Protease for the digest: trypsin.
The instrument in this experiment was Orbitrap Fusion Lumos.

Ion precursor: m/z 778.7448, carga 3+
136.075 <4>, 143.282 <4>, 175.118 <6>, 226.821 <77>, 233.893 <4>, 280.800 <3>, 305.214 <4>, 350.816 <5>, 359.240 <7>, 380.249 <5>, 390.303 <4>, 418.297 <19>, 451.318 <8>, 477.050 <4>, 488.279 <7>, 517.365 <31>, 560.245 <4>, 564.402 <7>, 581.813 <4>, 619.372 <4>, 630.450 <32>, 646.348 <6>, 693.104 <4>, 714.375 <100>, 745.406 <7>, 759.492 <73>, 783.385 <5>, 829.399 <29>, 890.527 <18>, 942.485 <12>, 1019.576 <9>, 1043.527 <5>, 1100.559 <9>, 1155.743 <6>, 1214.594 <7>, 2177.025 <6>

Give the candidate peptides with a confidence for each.
[TMTpro]-LVIEMETNGTIDPEEAIR - 99%

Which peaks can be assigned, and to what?
175.12 -> y1 +R | 359.24 -> y3 +AI | 488.28 -> y4 +E | 714.38 -> y6 +PE | 829.40 -> y7 +D | 942.49 -> y8 +I | 1043.53 -> y9 +T | 1100.56 -> y10 +G | 1214.59 -> y11 +N | 418.30 -> b1 +[TMTpro]-L | 517.37 -> b2 +V | 630.45 -> b3 +I | 759.49 -> b4 +E | 890.53 -> b5 +M | 1019.58 -> b6 +E | 390.30 -> a1 | 305.21 -> cleaved tag

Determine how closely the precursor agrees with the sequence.
Calculated m/z 778.7442 implies an error of +0.7 ppm.

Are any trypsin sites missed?
Zero.

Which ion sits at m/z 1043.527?
m/z: 1043.527 | Ion: y9 | Description: the last 9 residues (TIDPEEAIR), charge 1+